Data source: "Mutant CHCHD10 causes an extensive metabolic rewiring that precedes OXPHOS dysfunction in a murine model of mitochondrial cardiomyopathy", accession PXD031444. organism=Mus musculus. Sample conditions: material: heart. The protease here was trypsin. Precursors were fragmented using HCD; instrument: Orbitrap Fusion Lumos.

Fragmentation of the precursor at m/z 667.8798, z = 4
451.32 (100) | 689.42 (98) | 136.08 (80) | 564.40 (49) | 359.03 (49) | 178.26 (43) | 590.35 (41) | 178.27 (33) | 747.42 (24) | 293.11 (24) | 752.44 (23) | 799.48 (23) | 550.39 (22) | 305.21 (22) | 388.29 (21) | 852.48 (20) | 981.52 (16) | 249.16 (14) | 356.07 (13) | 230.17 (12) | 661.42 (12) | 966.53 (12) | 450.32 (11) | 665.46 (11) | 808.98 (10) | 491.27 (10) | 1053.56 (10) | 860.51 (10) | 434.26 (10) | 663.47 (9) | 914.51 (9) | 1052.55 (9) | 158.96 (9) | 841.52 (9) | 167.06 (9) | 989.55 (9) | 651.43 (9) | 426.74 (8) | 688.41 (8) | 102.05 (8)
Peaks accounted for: y1 +K[+304.2071] 451.32 | y2 +L 564.40 | y4 +SW[+3.9949] 841.52 | y7(2+) +K[+304.2071]DD 752.44 | y8(2+) +L 808.98 | b1 +[+304.2071]-E 434.26 | b3 +VG 590.35 | b4 +V 689.42 | b5 +Y 852.48 | b6 +E 981.52 | b7 +A 1052.55 | b9(2+) +LK[+304.2071] 799.48 | b11(2+) +DD 914.51 | y6-18 1053.56 | a4 661.42 | internal YE 293.11 | imm E 102.05 | imm Y 136.08 | tag ion 305.21
Peptide: [+304.2071]-EVGVYEALK[+304.2071]DDSW[+3.9949]LK[+304.2071] (fairly high)
Modified residues: a TMTpro tag on the N-terminus, a TMTpro tag on K9, oxidation to kynurenine on W13 and a TMTpro tag on K15
Chemical formula: C103[13C]21H197N21[15N]6O36
Calculated mass: 2667.4941 Da
Backbone bonds with an ion: 11 of 14
Taxon: Mus musculus
Neutral mass: 2667.490 Da
Order not fixed by the main ion series: V2-G3, S12-W13